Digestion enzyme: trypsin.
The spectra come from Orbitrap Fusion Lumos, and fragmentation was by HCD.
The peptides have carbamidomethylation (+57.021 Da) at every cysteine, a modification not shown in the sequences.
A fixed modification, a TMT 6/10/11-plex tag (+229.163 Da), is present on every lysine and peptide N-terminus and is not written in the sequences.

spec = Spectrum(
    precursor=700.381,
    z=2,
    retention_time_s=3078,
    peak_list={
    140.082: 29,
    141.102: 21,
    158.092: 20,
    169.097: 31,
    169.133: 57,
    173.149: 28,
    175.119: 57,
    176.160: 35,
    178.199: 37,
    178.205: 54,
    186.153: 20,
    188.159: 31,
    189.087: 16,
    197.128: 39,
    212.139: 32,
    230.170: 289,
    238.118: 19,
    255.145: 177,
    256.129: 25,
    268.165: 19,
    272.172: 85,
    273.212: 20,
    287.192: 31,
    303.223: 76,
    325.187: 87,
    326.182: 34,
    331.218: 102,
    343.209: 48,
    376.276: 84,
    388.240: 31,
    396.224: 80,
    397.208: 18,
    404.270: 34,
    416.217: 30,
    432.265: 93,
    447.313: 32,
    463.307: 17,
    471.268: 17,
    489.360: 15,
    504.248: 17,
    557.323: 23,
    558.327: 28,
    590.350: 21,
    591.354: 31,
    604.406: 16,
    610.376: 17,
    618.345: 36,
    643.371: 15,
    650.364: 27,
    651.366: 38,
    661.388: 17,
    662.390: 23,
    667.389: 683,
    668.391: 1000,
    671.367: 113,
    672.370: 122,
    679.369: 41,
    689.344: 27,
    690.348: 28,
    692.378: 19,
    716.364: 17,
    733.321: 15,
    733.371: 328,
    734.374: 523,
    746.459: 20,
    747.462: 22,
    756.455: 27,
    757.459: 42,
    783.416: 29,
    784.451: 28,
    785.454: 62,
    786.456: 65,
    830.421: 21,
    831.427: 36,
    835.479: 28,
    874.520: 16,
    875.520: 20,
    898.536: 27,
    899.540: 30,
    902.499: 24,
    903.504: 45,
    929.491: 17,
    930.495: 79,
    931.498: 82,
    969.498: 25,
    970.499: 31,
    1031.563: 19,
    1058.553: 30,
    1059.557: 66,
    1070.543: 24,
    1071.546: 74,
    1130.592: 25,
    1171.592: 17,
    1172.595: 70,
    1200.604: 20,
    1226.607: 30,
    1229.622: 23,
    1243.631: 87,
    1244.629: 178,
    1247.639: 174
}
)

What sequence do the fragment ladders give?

The uncharged mass of the precursor at m/z 700.381 (2+) is 1398.747 Da.

We read the y series from the C-terminus, starting from water plus a proton (19.018):
y1 175.119: +156.101 = R
y2 272.172: +97.053 = P
y3 343.209: +71.037 = A
y4 471.268: +128.059 = Q
y6 667.389: +196.121 = a gap consistent with P + V
What is left from the last y ion to MH+: 732.37 = an unassigned stretch

b series, N-terminal end first, starting from the mass of a proton (1.007):
b1 331.218: +330.211 = T with the terminal +229.16
b2 432.265: +101.047 = T
b3 618.345: +186.080 = W
b4 733.371: +115.026 = D
b5 830.421: +97.050 = P
b6 929.491: +99.070 = V

Peptide: TTWDPVQAPR | calculated mass: 1398.746 Da.

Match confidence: 99%
Explained peaks: 158.092 -> y1-NH3, 175.119 -> y1, 230.170 -> intact tag, 255.145 -> y2-NH3, 272.172 -> y2, 303.223 -> a1, 325.187 -> int(PVQ), 326.182 -> y3-NH3, 331.218 -> b1, 343.209 -> y3, 396.224 -> int(PVQA), 404.270 -> a2, 432.265 -> b2, 471.268 -> y4, 590.350 -> a3, 618.345 -> b3, 650.364 -> y6-NH3, 667.389 -> y6, 733.371 -> b4, 830.421 -> b5, 929.491 -> b6